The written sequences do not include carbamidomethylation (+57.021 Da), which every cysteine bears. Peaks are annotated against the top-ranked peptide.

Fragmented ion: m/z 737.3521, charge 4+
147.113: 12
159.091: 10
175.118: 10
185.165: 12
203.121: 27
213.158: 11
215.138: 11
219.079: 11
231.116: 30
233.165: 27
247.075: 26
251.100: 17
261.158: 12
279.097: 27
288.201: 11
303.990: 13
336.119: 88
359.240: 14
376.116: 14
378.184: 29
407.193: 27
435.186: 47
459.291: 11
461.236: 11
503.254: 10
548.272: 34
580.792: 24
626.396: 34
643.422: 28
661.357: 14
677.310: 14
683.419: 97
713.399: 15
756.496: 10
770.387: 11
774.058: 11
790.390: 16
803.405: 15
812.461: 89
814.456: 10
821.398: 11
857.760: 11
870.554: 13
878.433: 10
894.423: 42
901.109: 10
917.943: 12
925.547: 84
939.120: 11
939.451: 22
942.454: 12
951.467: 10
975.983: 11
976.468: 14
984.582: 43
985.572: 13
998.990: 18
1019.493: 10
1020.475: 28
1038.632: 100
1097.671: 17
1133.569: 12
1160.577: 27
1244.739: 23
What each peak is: 147.113 -> y1 | 219.079 -> a2 | 247.075 -> b2 | 376.116 -> b3 | 461.236 -> y4 | 677.310 -> y6 | 770.387 -> y21^3 | 790.390 -> y7 | 803.405 -> y22^3 | 857.760 -> y23^3 | 894.423 -> y16^2 | 939.120 -> y25^3 | 939.451 -> y25^3 M+1 | 942.454 -> y17-17^2 | 1019.493 -> y18^2 | 1020.475 -> y9 | 1133.569 -> y10
Suggested sequence: MDEYVASLHLPSFDAHLTELTDDQAK (confidence 99%)
PTMs: none
Error: +1.4 ppm
Protein: Adenosylhomocysteinase (AHCYL1, A5PKK6)
Position in protein: 581-606
Species: Bos taurus
Residues whose order the peaks leave open: A6-L8, H9-L10, P11-H16, T18-E19, T21-D22, D23-A25
Another precursor seems to contribute: DYGVLLEGPGLALR, 2+, precursor 736.91. Ions: 175.118 -> y1 | 279.097 -> b2 | 288.201 -> y2 | 336.119 -> b3 | 359.240 -> y3 | 435.186 -> b4 | 548.272 -> b5 | 626.396 -> y6 | 661.357 -> b6 | 683.419 -> y7 | 812.461 -> y8 | 925.547 -> y9 | 1038.632 -> y10

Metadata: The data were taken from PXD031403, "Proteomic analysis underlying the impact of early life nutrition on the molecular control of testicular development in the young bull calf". The biological material was derived from Bos taurus. Sample details: material: testes parenchyma. The peptides come from proteins digested with trypsin. Spectra from Q Exactive, fragmentation method HCD.